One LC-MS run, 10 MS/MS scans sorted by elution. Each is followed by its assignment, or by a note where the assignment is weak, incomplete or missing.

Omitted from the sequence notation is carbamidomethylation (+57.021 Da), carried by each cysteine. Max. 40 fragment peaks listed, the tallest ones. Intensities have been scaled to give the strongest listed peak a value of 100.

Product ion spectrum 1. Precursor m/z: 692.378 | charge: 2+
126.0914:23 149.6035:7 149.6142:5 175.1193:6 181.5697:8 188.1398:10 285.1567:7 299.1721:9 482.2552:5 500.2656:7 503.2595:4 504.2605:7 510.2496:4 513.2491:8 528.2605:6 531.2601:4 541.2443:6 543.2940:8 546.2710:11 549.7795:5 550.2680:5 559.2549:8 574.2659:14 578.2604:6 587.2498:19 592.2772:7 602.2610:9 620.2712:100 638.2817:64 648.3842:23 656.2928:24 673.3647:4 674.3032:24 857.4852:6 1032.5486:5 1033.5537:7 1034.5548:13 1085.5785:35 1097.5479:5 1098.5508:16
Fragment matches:
175.1193  y1+
503.2595  y5+
673.3647  y6+
857.4852  y8+
1085.5785  y10+
543.2940  y10++
299.1721  b2+
126.0914  imm K(ac)-NH3
Best hit: K[Acetyl]QPMAIK[Acetyl]SPSGR
Chance of being right: 0.40
Neutral mass: 1382.741 Da

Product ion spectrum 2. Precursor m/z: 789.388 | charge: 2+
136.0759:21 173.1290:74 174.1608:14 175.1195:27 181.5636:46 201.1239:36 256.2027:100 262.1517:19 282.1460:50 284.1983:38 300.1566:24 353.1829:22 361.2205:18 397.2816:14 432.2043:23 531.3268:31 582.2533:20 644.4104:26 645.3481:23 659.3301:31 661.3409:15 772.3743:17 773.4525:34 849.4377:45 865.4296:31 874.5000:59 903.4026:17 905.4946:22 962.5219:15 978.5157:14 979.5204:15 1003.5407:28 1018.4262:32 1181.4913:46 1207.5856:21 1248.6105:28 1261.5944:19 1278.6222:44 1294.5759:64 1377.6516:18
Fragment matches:
175.1195  y1+
432.2043  y3+
659.3301  y5+
903.4026  y7+
1018.4262  y8+
1181.4913  y9+
1294.5759  y10+
284.1983  b2+
397.2816  b3+
256.2027  a2+
136.0759  imm Y
Best hit: K[Acetyl]IIYDEDGK[Acetyl]PCR
Chance of being right: 0.90
Calculated monoisotopic mass: 1576.7555 Da; Neutral mass: 1576.761 Da; Order not shown by the fragments: K1-I2, E6-D7, G8-K9, P10-C11

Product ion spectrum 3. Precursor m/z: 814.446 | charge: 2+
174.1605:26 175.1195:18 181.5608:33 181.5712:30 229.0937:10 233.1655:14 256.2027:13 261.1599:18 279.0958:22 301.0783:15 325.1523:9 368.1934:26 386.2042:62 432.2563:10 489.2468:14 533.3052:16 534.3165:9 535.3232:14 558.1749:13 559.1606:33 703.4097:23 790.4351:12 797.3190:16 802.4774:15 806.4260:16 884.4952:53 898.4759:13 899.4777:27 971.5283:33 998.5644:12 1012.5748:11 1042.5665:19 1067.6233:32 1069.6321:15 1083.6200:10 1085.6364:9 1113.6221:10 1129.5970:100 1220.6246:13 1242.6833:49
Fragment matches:
175.1195  y1+
884.4952  y8+
971.5283  y9+
1042.5665  y10+
1129.5970  y11+
1242.6833  y12+
386.2042  b3+
368.1934  b3-H2O+
Best hit: NTK[Acetyl]ISASPLK[Acetyl]NAGSR
Chance of being right: 0.40
Neutral mass: 1626.877 Da

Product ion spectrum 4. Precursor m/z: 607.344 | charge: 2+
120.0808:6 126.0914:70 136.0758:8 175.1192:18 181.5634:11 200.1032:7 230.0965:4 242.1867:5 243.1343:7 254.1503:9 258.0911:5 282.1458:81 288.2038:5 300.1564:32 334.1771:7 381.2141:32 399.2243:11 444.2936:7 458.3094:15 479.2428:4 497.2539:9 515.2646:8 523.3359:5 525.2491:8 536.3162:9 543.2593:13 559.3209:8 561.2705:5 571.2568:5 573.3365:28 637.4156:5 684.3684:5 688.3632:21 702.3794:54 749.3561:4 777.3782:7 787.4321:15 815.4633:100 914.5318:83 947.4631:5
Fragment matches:
175.1192  y1+
288.2038  y2+
458.3094  y3+
573.3365  y4+
702.3794  y5+
815.4633  y6+
914.5318  y7+
300.1564  b2+
399.2243  b3+
684.3684  y5-H2O+
282.1458  b2-H2O+
381.2141  b3-H2O+
243.1343  internal LE
126.0914  imm K(ac)-NH3
Best hit: EK[Acetyl]VLEDK[Acetyl]LR
Chance of being right: 0.90
Calculated monoisotopic mass: 1212.6714 Da; Neutral mass: 1212.673 Da; Order not shown by the fragments: E1-K2

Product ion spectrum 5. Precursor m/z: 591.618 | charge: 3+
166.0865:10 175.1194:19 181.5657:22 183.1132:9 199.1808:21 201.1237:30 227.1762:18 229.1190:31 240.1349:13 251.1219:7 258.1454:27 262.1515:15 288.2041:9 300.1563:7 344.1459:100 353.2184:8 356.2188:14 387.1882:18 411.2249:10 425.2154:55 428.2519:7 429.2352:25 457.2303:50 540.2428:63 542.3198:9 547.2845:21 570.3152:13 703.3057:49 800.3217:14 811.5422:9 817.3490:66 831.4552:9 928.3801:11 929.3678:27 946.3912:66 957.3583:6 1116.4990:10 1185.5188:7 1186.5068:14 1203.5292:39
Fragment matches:
175.1194  y1+
262.1515  y2+
425.2154  y3+
540.2428  y4+
703.3057  y5+
817.3490  y6+
946.3912  y7+
1116.4990  y8+
1203.5292  y9+
229.1190  b2+
344.1459  b3+
457.2303  b4+
570.3152  b5+
800.3217  y6-NH3+
928.3801  y7-H2O+
929.3678  y7-NH3+
1185.5188  y9-H2O+
1186.5068  y9-NH3+
201.1237  a2+
429.2352  a4+
542.3198  a5+
199.1808  internal LI-CO
227.1762  internal LI
240.1349  internal SK[Acetyl]-H2O
258.1454  internal SK[Acetyl]
300.1563  internal K[Acetyl]E
387.1882  internal SK[Acetyl]E
Best hit: IDDLISK[Acetyl]ENYDYSR
Chance of being right: 0.99
Calculated monoisotopic mass: 1771.8265 Da; Neutral mass: 1771.832 Da; Order not shown by the fragments: I1-D2

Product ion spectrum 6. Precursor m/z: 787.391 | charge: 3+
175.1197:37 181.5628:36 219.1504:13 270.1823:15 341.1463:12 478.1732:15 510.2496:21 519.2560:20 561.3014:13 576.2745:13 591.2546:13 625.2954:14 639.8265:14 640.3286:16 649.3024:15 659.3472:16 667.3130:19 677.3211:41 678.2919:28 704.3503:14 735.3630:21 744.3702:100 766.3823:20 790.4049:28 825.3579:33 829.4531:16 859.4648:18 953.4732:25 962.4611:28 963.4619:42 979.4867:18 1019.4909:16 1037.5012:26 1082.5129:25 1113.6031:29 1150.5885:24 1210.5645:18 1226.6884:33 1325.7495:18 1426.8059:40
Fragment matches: no assignments
Best hit: none found
Neutral mass: 2359.151 Da

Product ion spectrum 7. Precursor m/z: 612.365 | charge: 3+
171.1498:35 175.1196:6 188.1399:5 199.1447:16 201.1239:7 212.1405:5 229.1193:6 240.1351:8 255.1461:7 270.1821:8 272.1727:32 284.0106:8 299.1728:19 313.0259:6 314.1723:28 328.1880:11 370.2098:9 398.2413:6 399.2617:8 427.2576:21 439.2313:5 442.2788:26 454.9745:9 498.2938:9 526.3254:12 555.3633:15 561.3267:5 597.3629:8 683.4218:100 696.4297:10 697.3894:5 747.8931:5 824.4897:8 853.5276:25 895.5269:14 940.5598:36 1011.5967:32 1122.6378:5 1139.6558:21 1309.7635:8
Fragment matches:
175.1196  y1+
272.1727  y2+
442.2788  y3+
555.3633  y4+
683.4218  y6+
853.5276  y7+
940.5598  y8+
1011.5967  y9+
1139.6558  y10+
1309.7635  y11+
199.1447  b2+
314.1723  b3+
427.2576  b4+
526.3254  b5+
696.4297  b6+
824.4897  b7+
895.5269  b8+
255.1461  y2-NH3+
1122.6378  y10-NH3+
561.3267  y10-H2O++
171.1498  a2+
399.2617  a4+
201.1239  internal DL-CO
229.1193  internal DL
270.1821  internal VK[Acetyl]
299.1728  internal K[Acetyl]Q
328.1880  internal VDL
370.2098  internal K[Acetyl]QA
398.2413  internal VK[Acetyl]Q
498.2938  internal DLVK[Acetyl]
Best hit: VVDLVK[Acetyl]QASK[Acetyl]AGLK[Acetyl]PR
Chance of being right: 0.90
Calculated monoisotopic mass: 1834.0676 Da; Neutral mass: 1834.073 Da; Order not shown by the fragments: A11-G12

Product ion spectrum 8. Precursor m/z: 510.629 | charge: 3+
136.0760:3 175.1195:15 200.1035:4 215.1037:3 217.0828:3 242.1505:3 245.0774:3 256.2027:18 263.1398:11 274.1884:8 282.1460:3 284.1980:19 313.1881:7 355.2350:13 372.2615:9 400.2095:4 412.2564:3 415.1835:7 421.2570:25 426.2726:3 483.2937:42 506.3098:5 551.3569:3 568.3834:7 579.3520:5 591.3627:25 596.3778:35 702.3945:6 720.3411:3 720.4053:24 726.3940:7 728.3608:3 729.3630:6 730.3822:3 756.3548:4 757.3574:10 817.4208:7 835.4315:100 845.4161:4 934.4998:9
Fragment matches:
175.1195  y1+
274.1884  y2+
421.2570  y3+
591.3627  y4+
720.4053  y5+
835.4315  y6+
934.4998  y7+
284.1980  b2+
355.2350  b3+
483.2937  b4+
242.1505  b4++
596.3778  b5+
702.3945  y5-H2O+
817.4208  y6-H2O+
579.3520  b5-NH3+
256.2027  a2+
568.3834  a5+
200.1035  internal AQ
215.1037  internal VD
217.0828  internal DE-CO
245.0774  internal DE
313.1881  internal IAQ
412.2564  internal AQLV
415.1835  internal DEK[Acetyl]
426.2726  internal IAQL
Best hit: K[Acetyl]IAQLVDEK[Acetyl]FVR
Chance of being right: 0.90
Calculated monoisotopic mass: 1528.8613 Da; Neutral mass: 1528.865 Da; Order not shown by the fragments: K1-I2

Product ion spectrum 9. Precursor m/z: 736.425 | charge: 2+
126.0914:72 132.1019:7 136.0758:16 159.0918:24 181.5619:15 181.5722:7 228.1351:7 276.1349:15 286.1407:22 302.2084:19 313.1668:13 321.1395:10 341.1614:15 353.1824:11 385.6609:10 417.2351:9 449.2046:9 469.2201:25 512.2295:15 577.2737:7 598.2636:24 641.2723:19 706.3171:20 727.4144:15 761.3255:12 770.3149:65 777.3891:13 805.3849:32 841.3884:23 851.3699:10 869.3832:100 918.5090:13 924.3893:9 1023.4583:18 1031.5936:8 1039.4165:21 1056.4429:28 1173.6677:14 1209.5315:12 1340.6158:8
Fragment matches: no assignments
Best hit: no confident match
Neutral mass: 1470.835 Da

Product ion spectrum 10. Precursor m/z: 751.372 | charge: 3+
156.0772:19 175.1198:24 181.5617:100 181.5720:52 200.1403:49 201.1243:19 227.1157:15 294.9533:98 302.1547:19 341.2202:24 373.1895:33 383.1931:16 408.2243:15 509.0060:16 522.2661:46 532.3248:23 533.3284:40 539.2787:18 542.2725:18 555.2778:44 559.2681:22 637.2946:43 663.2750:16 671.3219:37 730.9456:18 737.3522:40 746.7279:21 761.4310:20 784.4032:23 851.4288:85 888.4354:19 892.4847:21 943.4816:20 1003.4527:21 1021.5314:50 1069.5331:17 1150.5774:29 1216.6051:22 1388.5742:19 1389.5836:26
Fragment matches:
175.1198  y1+
522.2661  y4+
637.2946  y5+
851.4288  y7+
1021.5314  y8+
1150.5774  y9+
302.1547  b2+
373.1895  b3+
559.2681  b4+
888.4354  b7+
1003.4527  b8+
Best hit: MK[Acetyl]AWSLEDVEK[Acetyl]TLDFAER
Chance of being right: 0.85
Calculated monoisotopic mass: 2251.0831 Da; Neutral mass: 2251.094 Da; Order not shown by the fragments: M1-K2, S5-E7, T12-L13, F15-E17

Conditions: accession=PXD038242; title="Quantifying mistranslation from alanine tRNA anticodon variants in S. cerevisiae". The origin of the sample is Saccharomyces cerevisiae. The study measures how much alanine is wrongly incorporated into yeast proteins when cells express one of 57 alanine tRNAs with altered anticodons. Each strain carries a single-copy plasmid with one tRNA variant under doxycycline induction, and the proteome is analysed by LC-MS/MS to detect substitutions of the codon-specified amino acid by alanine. Recorded for this sample: material: cells; medium: medium lacking leucine and uracil. The digest was prepared with trypsin. Instrument used: Orbitrap Eclipse. Fragmentation used: HCD.